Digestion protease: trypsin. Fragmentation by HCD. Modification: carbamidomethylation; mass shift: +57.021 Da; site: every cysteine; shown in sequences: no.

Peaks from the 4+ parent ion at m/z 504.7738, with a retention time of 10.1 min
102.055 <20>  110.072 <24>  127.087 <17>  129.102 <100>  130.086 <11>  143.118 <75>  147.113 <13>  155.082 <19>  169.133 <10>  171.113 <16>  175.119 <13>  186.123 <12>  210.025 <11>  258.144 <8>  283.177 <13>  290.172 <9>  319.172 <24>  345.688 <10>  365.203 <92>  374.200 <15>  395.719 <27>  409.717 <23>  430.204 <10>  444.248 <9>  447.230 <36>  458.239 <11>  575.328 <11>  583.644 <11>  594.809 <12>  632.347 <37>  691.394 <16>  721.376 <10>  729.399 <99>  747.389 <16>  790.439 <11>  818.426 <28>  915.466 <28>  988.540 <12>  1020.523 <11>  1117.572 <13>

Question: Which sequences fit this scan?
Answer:
1. GLPGPRGPQGALGEPGKQGSR, almost certain

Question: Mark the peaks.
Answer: 729.40 (y7) | 365.20 (y7(2+)) | 143.12 (a2) | 632.35 (y6) | 447.23 (y4) | 915.47 (y9) | 319.17 (y3) | 102.06 (imm(E)) | 155.08 (internal-PG) | 127.09 (internal-PG-CO) | 171.11 (b2) | 175.12 (y1) | 283.18 (internal-PGK) | 186.12 (internal-GK) | 988.54 (b11) | 583.64 (y18(3+)) | 575.33 (y5) | 458.24 (y9(2+)) | 430.20 (y4-NH3) | 721.38 (b16(2+))

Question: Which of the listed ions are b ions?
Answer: b2, b11 and b16.

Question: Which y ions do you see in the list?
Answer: y1, y3, y4, y5, y6, y7, y9 and y18.